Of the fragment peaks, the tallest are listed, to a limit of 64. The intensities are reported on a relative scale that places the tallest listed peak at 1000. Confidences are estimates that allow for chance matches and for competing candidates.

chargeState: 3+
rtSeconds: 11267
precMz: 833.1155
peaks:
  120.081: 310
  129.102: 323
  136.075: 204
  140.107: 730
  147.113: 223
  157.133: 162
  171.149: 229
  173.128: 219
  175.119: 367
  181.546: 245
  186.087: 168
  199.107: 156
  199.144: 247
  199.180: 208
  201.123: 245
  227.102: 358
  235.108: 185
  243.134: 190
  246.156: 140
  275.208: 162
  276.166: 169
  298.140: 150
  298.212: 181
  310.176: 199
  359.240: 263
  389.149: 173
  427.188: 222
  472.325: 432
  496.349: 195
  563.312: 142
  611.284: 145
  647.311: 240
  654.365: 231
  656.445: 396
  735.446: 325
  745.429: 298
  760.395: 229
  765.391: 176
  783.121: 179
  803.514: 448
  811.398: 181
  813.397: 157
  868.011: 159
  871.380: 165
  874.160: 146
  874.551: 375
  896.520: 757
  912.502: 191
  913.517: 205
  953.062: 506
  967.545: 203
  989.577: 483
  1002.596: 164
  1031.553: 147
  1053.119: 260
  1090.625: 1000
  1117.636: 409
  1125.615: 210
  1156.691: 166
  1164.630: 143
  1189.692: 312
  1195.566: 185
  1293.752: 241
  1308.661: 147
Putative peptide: LSPEPWTPETGLVTDAFK[+56.0262]LK[+56.0262]R 90%
PTMs: propionylation on K18 and propionylation on K20; Elemental formula: C116H181N27O34; Monoisotopic mass: 2496.3264 Da; Precursor mass error: -0.7 ppm; Matched intensity: 32%; Bonds covered: 12 of 20; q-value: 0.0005; Order not shown by the fragments: L1-S2, P3-T7, P8-G11
Ions assigned: 120.081 (F immonium) | 173.128 (a2) | 175.119 (y1) | 201.123 (b2) | 359.240 (y2) | 472.325 (y3) | 611.284 (internal PEPWT) | 656.445 (y4) | 803.514 (y5) | 811.398 (b7) | 874.551 (y6) | 989.577 (y7) | 1090.625 (y8) | 1189.692 (y9) | 1195.566 (b11)

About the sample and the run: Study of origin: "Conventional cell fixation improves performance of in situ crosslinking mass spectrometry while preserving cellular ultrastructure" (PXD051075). The study's record names Escherichia coli and Homo sapiens. Conditions of this sample: strain: A549; material: cells; treatment: 4% formaldehyde fixation; dose: 1 mM labeling reagent; time: 30 min labeling; medium: Ham's F-12K with 10% FBS. Proteins were proteolysed with trypsin. The instrument was Orbitrap Eclipse, and the fragmentation method was HCD.